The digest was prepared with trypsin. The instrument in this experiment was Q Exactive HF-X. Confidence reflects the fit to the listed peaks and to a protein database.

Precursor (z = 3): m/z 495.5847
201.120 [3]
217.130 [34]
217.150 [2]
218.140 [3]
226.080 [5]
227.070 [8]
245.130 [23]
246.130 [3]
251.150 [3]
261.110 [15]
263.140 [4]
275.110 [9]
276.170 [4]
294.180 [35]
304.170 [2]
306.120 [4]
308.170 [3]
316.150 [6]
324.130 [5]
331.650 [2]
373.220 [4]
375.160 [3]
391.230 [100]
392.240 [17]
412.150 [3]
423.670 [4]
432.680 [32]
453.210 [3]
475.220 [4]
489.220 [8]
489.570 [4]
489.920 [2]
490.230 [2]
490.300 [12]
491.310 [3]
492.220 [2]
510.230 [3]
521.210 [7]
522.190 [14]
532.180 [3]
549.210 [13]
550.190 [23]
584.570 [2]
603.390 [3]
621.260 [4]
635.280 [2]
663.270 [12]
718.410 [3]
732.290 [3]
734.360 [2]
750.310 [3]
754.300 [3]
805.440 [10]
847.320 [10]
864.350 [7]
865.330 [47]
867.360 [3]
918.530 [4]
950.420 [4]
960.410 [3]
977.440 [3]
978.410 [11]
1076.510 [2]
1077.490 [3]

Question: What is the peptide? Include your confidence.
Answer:
- QDEGHLSDIVPFK [high, 99%]

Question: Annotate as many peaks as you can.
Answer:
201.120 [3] ?
217.130 [34] ?
217.150 [2] ?
218.140 [3] ?
226.080 [5] b2-H2O
227.070 [8] ?
245.130 [23] ?
246.130 [3] ?
251.150 [3] int HL
261.110 [15] ?
263.140 [4] ?
275.110 [9] ?
276.170 [4] y2-H2O
294.180 [35] y2
304.170 [2] ?
306.120 [4] int EGH-H2O
308.170 [3] int GHL
316.150 [6] int LSD
324.130 [5] int EGH
331.650 [2] b6-H2O 2+
373.220 [4] y3-H2O
375.160 [3] b7-H2O 2+
391.230 [100] y3
392.240 [17] ?
412.150 [3] b4-H2O
423.670 [4] ?
432.680 [32] b8-H2O 2+
453.210 [3] int HLSD
475.220 [4] ?
489.220 [8] b9-H2O 2+
489.570 [4] ?
489.920 [2] ?
490.230 [2] ?
490.300 [12] y4
491.310 [3] ?
492.220 [2] ?
510.230 [3] ?
521.210 [7] ?
522.190 [14] ?
532.180 [3] ?
549.210 [13] b5-H2O
550.190 [23] b5-NH3
584.570 [2] ?
603.390 [3] y5
621.260 [4] ?
635.280 [2] ?
663.270 [12] b6-NH3
718.410 [3] y6
732.290 [3] ?
734.360 [2] ?
750.310 [3] b7-NH3
754.300 [3] ?
805.440 [10] y7
847.320 [10] ?
864.350 [7] b8-H2O
865.330 [47] b8-NH3
867.360 [3] ?
918.530 [4] y8
950.420 [4] ?
960.410 [3] ?
977.440 [3] b9-H2O
978.410 [11] b9-NH3
1076.510 [2] ?
1077.490 [3] b10-NH3